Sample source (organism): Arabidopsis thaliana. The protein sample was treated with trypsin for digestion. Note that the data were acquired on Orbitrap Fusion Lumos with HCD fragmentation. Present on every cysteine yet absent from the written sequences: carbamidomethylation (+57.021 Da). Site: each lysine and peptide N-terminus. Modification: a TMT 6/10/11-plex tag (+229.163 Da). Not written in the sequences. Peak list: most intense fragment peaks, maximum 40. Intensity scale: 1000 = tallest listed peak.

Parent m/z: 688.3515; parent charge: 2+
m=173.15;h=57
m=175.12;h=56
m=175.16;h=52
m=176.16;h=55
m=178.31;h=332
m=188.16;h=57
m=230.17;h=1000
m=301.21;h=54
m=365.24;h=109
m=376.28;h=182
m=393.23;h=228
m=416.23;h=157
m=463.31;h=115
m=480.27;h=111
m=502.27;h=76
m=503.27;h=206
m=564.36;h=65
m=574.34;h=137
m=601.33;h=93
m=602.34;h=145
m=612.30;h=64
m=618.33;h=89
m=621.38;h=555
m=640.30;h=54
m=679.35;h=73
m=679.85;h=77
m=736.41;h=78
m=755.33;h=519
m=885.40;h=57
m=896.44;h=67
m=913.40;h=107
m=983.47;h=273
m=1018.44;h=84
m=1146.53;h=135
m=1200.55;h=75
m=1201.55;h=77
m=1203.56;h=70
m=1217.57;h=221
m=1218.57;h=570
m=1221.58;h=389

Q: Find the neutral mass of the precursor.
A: 1374.688 Da, obtained as 2 × (m/z − 1.00728).

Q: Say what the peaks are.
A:
376.28 → y(1)
463.31 → y(2)
564.36 → y(3)
621.38 → y(4)
736.41 → y(5)
896.44 → y(6)
983.47 → y(7)
393.23 → b(1)
480.27 → b(2)
640.30 → b(3)
755.33 → b(4)
913.40 → b(6)
365.24 → a(1)
612.30 → a(3)
885.40 → a(6)
679.35 → precursor-H2O++
230.17 → intact tag
679.85 → precursor-H2O++ iso1

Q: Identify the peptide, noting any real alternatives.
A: YSCDGTSK
Match confidence: firm, 99%
Runners-up: none

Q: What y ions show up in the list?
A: y1, y2, y3, y4, y5, y6 and y7.